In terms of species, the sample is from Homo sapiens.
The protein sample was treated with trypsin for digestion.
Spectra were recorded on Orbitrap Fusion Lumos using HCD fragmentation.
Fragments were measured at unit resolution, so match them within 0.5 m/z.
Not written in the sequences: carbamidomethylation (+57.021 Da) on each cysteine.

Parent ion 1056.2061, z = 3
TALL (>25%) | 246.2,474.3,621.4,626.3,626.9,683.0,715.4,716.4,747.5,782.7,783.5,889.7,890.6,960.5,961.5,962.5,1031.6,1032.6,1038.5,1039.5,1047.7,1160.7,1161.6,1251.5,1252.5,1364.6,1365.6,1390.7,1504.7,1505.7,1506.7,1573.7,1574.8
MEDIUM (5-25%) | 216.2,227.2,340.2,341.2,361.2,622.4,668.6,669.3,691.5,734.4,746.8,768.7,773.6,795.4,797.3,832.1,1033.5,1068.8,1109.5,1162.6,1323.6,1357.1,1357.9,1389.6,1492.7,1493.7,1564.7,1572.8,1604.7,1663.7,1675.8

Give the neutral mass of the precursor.
3165.596 Da, which is the difference m/z − 1.00728 multiplied by 3.

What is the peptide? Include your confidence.
[-17.0265]-QGASKPSRPTEEIQAVDTQEAPEIFLDVK [99%]

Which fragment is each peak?
- 246.2: y2
- 361.2: y3
- 474.3: y4
- 621.4: y5
- 622.4: y5 13C
- 626.3: b12++
- 683.0: b13++
- 734.4: y6
- 746.8: b14++
- 768.7: b22+++
- 782.7: b15++
- 795.4: b8
- 832.1: b16++
- 889.7: b17++
- 960.5: y8
- 1031.6: y9
- 1068.8: b20++
- 1160.7: y10
- 1251.5: b12
- 1252.5: b12 13C
- 1357.1: y24++
- 1364.6: b13
- 1389.6: y12
- 1492.7: b14
- 1493.7: b14 13C
- 1504.7: y13

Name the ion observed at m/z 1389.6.
Assignment for m/z 1389.6: y12, i.e. the last 12 residues (TQEAPEIFLDVK), charge 1+.

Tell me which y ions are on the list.
y2, y3, y4, y5, y6, y8, y9, y10, y12, y13 and y24.

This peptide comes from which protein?
Titin (TTN, Q8WZ42), residues 14594 to 14622.

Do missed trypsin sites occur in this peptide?
No, none.